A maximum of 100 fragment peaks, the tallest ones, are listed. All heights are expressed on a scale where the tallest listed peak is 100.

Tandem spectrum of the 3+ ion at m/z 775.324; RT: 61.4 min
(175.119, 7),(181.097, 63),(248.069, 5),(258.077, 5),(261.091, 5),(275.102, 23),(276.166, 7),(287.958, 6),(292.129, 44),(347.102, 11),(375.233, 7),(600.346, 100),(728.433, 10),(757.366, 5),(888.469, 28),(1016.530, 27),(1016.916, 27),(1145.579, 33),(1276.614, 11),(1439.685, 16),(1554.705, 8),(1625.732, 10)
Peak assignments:
ion	m/z
y1 +R	175.119
y2 +T	276.166
y3 +V	375.233
y5 +PQ	600.346
y6 +K	728.433
y7 +C(cam)	888.469
y8 +Q	1016.530
y9 +E	1145.579
y10 +M	1276.614
y11 +Y	1439.685
y12 +D	1554.705
y13 +A	1625.732
y16(2+) +SC(cam)C(cam)	1016.916
b2 +YQ	292.129
b2-17	275.102
int(SC(cam))	248.069
int(ME)	261.091
int(C(cam)AD)	347.102
Best candidate: YQSC(cam)C(cam)ADYMEQC(cam)KPQVTR
Conf.: 0.99
Next best: none
Elemental formula: C94H146N28O33S4; Explained intensity: 83%; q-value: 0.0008

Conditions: The peptides come from proteins digested with trypsin. Instrument for these spectra: Q Exactive Plus.